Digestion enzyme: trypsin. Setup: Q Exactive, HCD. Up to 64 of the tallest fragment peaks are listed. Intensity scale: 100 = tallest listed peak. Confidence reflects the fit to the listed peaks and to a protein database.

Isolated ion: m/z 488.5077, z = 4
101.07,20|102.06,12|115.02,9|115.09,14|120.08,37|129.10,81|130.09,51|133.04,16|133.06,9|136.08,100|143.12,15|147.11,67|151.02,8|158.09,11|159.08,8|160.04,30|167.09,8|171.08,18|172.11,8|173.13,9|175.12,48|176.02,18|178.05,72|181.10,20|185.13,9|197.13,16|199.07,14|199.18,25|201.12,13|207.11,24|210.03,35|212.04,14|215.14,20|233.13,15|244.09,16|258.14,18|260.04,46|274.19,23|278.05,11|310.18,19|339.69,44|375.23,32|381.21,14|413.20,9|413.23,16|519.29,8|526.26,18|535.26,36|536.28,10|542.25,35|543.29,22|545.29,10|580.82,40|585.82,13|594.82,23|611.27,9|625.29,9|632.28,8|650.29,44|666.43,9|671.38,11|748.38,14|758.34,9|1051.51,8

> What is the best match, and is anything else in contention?
TGRLDKPYTGVIDC(cam)TVR 0.99

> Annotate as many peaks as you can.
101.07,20 unknown|102.06,12 unknown|115.02,9 unknown|115.09,14 unknown|120.08,37 unknown|129.10,81 unknown|130.09,51 unknown|133.04,16 imm. C(cam)|133.06,9 unknown|136.08,100 imm. Y|143.12,15 unknown|147.11,67 unknown|151.02,8 unknown|158.09,11 b3(2+)|159.08,8 b2|160.04,30 unknown|167.09,8 unknown|171.08,18 unknown|172.11,8 unknown|173.13,9 unknown|175.12,48 y1|176.02,18 unknown|178.05,72 unknown|181.10,20 unknown|185.13,9 unknown|197.13,16 unknown|199.07,14 unknown|199.18,25 unknown|201.12,13 unknown|207.11,24 unknown|210.03,35 unknown|212.04,14 unknown|215.14,20 unknown|233.13,15 unknown|244.09,16 unknown|258.14,18 int. TGV|260.04,46 unknown|274.19,23 y2|278.05,11 unknown|310.18,19 unknown|339.69,44 unknown|375.23,32 y3|381.21,14 unknown|413.20,9 unknown|413.23,16 unknown|519.29,8 unknown|526.26,18 b14(3+)|535.26,36 y4|536.28,10 b10-H2O(2+)|542.25,35 unknown|543.29,22 b5|545.29,10 b10(2+)|580.82,40 unknown|585.82,13 b11-H2O(2+)|594.82,23 b11(2+)|611.27,9 unknown|625.29,9 unknown|632.28,8 y5-H2O|650.29,44 y5|666.43,9 unknown|671.38,11 b6|748.38,14 unknown|758.34,9 unknown|1051.51,8 unknown